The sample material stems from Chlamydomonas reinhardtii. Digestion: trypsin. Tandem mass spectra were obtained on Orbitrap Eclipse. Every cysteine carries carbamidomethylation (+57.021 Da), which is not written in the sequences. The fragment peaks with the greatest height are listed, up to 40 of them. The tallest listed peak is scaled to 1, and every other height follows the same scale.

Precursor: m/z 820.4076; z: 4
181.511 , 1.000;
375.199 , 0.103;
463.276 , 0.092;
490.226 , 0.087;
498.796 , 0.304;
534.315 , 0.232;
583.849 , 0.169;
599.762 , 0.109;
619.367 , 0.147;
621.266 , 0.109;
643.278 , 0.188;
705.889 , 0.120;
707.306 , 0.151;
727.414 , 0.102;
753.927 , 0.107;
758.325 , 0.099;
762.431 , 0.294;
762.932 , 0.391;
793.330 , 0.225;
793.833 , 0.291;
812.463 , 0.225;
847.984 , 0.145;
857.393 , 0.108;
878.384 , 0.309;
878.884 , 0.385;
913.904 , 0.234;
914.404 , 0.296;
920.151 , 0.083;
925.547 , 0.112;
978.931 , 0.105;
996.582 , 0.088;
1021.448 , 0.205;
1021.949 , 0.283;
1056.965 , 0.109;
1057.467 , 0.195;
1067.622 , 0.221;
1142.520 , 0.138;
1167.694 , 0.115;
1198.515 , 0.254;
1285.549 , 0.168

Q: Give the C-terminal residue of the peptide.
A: Arginine, symbol R.

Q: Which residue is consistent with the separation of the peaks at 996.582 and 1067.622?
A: Gap: 71.040 | Match: alanine (A) | Residue mass: 71.037

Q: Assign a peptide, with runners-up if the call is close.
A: ERTALALGIAAVASQALGGDGASPEDVHMDAER
Confidence in the match: 0.99

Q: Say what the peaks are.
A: 762.932 = b16^2 M+1; 878.884 = y17^2 M+1; 878.384 = y17^2; 498.796 = b10^2; 914.404 = y18^2 M+1; 762.431 = b16^2; 793.833 = y15^2 M+1; 1021.949 = y20^2 M+1; 1198.515 = y10; 913.904 = y18^2; 534.315 = b11^2; 793.330 = y15^2; 812.463 = b8; 1067.622 = b11; 1021.448 = y20^2; 1057.467 = y21^2 M+1; 643.278 = y11^2; 583.849 = b12^2; 1285.549 = y11; 707.306 = y13^2; 619.367 = b13^2; 925.547 = b9; 599.762 = y10^2; 621.266 = y5; 1056.965 = y21^2; 857.393 = y7; 375.199 = y3; 758.325 = y6; 463.276 = b9^2; 996.582 = b10; 490.226 = y4

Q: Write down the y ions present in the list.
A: y3, y4, y5, y6, y7, y10, y11, y13, y15, y17, y18, y20 and y21.

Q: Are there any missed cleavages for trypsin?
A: Yes, 1; the enzyme did not cut after R2.